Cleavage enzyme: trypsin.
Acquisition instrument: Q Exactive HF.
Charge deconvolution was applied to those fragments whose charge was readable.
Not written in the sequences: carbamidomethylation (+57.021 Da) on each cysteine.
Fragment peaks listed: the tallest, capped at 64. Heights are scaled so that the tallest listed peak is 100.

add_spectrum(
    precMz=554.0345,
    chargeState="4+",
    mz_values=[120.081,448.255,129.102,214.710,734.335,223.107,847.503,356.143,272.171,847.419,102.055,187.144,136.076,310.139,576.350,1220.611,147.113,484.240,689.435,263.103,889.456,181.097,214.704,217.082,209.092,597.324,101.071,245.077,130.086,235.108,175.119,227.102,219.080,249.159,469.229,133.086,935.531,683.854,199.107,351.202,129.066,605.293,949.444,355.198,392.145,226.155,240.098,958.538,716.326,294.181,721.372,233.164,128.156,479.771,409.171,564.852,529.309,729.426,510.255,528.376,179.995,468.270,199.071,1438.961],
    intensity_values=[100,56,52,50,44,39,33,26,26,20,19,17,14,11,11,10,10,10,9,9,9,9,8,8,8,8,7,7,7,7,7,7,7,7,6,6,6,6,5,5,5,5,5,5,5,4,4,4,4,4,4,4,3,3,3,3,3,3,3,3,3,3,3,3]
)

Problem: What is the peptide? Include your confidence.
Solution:
1. SYKPEELFDEQGTLKPGFK (99%)

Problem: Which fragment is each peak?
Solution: Q immonium (101.071); E immonium (102.055); F immonium (120.081); y1-H2O (129.102); y1-NH3 (130.086); Y immonium (136.076); y1 (147.113); b3-H2O^2+ (181.097); int PE-CO (199.107); int PE-H2O (209.092); int DE-CO (217.082); a2 (223.107); int KP (226.155); int PE (227.102); int FD-CO (235.108); int DE (245.077); int FD (263.103); y2 (294.181); y3 (351.202); int KPE (355.198); int PEE (356.143); int FDE (392.145); y4 (448.255); int PEEL (469.229); y9-NH3^2+ (479.771); int KPEE (484.240); y5 (576.350); b5 (605.293); y12^2+ (683.854); y6 (689.435); b6-H2O (716.326); b6 (734.335); b7 (847.419); y8 (847.503); y9-NH3 (958.538)

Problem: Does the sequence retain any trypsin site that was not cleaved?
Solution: Count: 0.

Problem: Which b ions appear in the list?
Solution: b5, b6 and b7.

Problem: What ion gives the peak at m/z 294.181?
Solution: m/z: 294.181 | Ion: y2 | Description: the last 2 residues (FK), charge 1+